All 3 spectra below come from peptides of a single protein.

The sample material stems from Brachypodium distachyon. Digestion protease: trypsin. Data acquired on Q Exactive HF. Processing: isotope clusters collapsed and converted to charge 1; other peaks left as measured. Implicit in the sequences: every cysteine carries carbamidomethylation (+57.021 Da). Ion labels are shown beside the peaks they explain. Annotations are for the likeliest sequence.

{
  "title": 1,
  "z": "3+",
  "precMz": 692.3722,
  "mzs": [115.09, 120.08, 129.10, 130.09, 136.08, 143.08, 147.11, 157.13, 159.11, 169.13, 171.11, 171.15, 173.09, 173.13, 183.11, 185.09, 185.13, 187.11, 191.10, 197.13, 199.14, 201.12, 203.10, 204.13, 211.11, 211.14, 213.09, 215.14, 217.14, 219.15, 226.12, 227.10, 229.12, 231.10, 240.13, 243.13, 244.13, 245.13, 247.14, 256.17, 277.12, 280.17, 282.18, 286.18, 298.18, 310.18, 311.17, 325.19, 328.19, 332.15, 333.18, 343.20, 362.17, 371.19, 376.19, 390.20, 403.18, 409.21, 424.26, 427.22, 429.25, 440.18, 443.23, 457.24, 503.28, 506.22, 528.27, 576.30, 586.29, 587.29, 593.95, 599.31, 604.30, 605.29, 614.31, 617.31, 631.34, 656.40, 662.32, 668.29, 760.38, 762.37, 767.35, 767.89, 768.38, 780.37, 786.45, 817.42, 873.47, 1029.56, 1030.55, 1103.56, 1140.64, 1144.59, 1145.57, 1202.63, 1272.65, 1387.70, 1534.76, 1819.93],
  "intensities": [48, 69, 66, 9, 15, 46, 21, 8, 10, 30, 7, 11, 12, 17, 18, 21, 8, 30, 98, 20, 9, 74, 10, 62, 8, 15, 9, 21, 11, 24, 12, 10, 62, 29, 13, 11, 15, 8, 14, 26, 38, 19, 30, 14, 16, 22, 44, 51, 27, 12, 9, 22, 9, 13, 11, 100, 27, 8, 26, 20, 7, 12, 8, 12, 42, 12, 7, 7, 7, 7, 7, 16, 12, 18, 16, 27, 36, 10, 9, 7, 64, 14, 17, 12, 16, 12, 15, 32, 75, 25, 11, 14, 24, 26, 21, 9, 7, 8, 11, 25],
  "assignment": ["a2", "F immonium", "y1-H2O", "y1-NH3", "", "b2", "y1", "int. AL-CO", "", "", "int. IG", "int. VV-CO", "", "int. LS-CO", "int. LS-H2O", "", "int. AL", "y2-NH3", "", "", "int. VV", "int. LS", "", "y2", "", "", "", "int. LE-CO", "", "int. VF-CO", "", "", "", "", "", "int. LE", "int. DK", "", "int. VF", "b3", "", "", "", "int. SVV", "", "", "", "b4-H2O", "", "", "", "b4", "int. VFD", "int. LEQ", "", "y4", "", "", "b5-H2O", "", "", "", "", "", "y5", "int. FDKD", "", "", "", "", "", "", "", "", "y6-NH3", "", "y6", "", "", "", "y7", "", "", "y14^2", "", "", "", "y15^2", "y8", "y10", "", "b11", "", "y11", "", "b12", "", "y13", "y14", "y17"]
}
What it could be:
1. AALSVVFDKDGVLEQIGEGK [firm, 99%]

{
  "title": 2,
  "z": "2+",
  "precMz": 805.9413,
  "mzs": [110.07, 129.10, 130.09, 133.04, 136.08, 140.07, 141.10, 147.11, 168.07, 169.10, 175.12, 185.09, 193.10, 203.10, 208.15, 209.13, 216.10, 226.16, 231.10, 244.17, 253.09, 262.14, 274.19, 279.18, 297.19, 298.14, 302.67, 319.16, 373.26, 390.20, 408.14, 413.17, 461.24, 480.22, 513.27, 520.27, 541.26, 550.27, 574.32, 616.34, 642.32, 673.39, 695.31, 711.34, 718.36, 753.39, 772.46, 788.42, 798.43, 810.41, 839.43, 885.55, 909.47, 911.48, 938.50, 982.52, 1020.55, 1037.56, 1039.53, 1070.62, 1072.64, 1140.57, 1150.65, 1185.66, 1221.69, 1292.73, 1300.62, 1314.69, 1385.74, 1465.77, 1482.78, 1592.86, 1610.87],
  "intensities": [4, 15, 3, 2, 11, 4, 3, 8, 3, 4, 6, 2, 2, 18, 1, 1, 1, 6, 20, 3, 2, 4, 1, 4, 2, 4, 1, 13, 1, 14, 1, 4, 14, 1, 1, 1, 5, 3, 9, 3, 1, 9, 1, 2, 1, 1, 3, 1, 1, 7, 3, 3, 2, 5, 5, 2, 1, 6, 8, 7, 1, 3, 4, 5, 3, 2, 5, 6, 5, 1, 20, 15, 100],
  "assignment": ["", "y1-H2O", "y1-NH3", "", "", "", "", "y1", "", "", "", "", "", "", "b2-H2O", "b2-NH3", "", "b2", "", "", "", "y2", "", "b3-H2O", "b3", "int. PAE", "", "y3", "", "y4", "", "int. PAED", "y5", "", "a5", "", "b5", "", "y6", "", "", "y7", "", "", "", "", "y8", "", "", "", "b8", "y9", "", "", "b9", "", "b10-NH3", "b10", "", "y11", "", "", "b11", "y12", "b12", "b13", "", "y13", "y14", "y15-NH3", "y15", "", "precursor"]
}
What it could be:
1. KPAEDGQLVVLAAGDK [firm, 99%]

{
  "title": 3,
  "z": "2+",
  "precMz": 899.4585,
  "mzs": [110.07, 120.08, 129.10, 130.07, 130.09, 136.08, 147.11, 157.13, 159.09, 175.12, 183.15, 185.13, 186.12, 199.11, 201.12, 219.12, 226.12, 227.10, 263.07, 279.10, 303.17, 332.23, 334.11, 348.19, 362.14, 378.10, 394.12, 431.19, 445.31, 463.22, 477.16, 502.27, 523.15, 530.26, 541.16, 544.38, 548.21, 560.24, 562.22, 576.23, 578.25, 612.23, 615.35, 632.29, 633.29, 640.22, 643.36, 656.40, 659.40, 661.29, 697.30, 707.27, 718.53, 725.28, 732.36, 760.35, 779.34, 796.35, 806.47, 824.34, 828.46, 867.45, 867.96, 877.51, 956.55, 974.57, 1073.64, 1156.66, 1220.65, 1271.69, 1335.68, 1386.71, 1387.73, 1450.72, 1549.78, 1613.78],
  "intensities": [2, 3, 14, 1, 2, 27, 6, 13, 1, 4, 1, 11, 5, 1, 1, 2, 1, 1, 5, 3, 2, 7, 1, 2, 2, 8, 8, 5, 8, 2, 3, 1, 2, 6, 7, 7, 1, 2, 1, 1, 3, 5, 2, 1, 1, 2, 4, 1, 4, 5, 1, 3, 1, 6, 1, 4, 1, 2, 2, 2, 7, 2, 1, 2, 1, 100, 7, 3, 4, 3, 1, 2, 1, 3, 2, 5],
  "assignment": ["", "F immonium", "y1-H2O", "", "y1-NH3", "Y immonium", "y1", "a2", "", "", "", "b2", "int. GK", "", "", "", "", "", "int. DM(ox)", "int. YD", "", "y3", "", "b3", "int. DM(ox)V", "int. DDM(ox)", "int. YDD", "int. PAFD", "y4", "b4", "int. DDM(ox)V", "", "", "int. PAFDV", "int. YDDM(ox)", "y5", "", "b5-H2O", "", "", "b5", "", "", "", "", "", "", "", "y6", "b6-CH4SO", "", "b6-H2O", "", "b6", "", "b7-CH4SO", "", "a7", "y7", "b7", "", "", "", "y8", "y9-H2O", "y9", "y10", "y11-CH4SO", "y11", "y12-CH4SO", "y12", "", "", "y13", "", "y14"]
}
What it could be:
1. ALYDDM(ox)VPAFDVLGKK [firm, 99%]

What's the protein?
6-phosphogluconate dehydrogenase NADP-binding domain-containing protein (LOC100821332, I1IAM3).

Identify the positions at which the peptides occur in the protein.
AALSVVFDKDGVLEQIGEGK (69-88), KPAEDGQLVVLAAGDK (125-140), ALYDDMVPAFDVLGKK (141-156).

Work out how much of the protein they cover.
18% of the protein: 52 of 293 residues.